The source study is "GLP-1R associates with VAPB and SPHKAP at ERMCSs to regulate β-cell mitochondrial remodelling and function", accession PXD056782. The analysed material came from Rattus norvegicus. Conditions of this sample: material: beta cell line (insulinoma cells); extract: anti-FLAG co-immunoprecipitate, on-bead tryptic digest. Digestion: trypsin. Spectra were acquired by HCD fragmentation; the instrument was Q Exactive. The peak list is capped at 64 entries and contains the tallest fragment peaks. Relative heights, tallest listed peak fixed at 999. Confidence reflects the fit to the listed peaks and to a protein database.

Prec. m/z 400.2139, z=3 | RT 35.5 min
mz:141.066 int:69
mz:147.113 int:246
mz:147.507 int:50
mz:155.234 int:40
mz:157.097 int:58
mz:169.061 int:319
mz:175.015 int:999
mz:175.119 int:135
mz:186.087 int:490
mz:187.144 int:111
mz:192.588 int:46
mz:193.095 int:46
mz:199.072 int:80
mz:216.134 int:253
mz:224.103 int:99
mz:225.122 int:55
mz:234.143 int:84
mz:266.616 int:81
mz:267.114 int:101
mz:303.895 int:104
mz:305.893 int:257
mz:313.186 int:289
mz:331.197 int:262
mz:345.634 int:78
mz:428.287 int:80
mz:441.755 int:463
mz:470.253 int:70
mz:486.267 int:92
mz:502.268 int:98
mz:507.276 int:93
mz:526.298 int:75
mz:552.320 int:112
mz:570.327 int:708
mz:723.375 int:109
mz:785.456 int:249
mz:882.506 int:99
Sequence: ANMPSKPAAPSK (near certain, 99%)
Modified residues: none
Chemical formula: C51H87N15O16S
Calculated mass: 1197.6176 Da
Bonds covered: 7 of 11
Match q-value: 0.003
Peak identities: 570.327: y6, 186.087: b2, 441.755: y9(2+), 169.061: b2-NH3, 313.186: y3-H2O, 331.197: y3, 216.134: y2-H2O, 785.456: y8, 147.113: y1, 882.506: y9, 507.276: y10(2+), 234.143: y2, 157.097: y3-H2O(2+)